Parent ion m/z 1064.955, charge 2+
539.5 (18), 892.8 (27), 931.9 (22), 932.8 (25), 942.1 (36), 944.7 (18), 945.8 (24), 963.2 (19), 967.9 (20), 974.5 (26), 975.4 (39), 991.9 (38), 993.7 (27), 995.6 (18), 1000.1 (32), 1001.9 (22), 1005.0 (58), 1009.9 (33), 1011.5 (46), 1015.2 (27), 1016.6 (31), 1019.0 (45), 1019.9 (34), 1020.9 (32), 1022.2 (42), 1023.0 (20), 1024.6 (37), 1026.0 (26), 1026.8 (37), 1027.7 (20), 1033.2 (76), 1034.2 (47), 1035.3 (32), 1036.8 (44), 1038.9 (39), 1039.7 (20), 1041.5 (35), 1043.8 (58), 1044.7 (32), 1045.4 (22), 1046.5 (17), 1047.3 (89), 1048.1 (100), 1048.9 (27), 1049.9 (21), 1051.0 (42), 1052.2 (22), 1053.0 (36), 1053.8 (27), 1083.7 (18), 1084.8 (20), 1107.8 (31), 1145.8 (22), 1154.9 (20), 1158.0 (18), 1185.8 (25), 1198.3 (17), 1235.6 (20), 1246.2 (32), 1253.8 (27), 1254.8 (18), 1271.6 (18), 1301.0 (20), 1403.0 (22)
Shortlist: none found
Neutral mass: 2127.895 Da

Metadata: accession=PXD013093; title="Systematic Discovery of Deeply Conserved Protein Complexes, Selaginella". The sample material stems from Selaginella moellendorffii. Sample conditions: run type: fraction series; material: green tissue; extract: native protein extract, size exclusion chromatography; fraction: SEC fraction 20. The protease here was trypsin. Run on Orbitrap Fusion Lumos. Fragments were measured at unit resolution, so match them within 0.5 m/z.